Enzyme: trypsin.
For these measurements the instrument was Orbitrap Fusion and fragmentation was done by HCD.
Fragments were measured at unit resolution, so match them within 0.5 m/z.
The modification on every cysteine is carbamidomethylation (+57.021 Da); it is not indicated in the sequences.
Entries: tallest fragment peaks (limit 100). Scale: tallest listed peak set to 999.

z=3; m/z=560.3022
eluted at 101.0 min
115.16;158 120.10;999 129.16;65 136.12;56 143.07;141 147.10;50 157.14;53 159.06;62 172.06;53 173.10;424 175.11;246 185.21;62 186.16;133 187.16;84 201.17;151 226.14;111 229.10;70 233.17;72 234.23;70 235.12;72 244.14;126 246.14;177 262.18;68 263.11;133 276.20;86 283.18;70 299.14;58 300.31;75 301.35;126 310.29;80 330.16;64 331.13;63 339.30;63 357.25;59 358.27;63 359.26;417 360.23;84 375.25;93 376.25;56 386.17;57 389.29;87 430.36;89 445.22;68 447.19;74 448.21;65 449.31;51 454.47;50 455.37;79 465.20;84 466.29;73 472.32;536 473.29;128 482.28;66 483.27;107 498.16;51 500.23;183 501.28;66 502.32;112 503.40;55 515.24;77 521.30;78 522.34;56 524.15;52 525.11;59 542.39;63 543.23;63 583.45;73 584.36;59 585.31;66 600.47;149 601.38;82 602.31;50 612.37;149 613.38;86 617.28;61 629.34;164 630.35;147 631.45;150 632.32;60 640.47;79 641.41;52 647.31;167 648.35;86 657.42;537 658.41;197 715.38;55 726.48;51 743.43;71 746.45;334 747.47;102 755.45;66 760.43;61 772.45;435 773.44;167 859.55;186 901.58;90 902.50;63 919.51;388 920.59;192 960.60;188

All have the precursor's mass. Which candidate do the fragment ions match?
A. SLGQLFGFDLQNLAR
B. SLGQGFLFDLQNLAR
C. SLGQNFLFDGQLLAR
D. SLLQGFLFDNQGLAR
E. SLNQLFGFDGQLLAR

Answer C: SLGQNFLFDGQLLAR.

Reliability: 99%
What each peak is: 120.10: immonium F | 157.14: y1-H2O | 173.10: a2 | 175.11: y1 | 201.17: b2 | 229.10: y2-NH3 | 246.14: y2 | 359.26: y3 | 360.23: y3 13C | 386.17: b4 | 472.32: y4 | 473.29: y4 13C | 482.28: b5-H2O | 483.27: b5-NH3 | 500.23: b5 | 501.28: b5 13C | 600.47: y5 | 629.34: b6-H2O | 647.31: b6 or y11^2 | 657.42: y6 | 658.41: y6 13C | 760.43: b7 | 772.45: y7 | 773.44: y7 13C | 919.51: y8 | 920.59: y8 13C